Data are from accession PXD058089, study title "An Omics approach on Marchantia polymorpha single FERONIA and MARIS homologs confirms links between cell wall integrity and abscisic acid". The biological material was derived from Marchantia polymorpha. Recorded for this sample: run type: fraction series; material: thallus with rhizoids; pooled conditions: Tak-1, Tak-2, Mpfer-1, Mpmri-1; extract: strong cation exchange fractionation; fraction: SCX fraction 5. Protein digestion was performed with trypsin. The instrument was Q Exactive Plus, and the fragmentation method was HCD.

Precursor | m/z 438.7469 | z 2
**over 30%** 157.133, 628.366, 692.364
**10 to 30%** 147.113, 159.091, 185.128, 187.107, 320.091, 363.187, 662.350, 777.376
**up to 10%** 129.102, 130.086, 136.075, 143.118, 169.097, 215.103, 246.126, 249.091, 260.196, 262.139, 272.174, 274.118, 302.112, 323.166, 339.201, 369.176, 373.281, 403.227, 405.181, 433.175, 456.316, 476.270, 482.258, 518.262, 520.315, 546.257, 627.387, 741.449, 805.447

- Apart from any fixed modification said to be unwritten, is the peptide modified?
  Yes, namely oxidation on M5.

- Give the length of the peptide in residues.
  Residue count: 8.

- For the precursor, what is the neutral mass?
  875.479 Da, found by subtracting 1.00728 from the m/z and multiplying the difference by 2.

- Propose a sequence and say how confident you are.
  ALGDM(ox)LLK [0.99]

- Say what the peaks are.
  129.10 y(1)-H2O | 130.09 y(1)-NH3 | 147.11 y(1) | 157.13 a(2) | 185.13 b(2) | 260.20 y(2) | 320.09 int(GDM(ox)) | 373.28 y(3) | 403.23 y(7)++ | 433.18 int(LGDM(ox)) | 456.32 y(4)-CH4SO | 520.32 y(4) | 628.37 y(6)-CH4SO | 692.36 y(6) | 741.45 y(7)-CH4SO | 805.45 y(7)
Another precursor seems to contribute: VDWLTDK (2+), giving 215.10 b(2) | 262.14 y(2) | 363.19 y(3) | 476.27 y(4) | 662.35 y(5) | 777.38 y(6)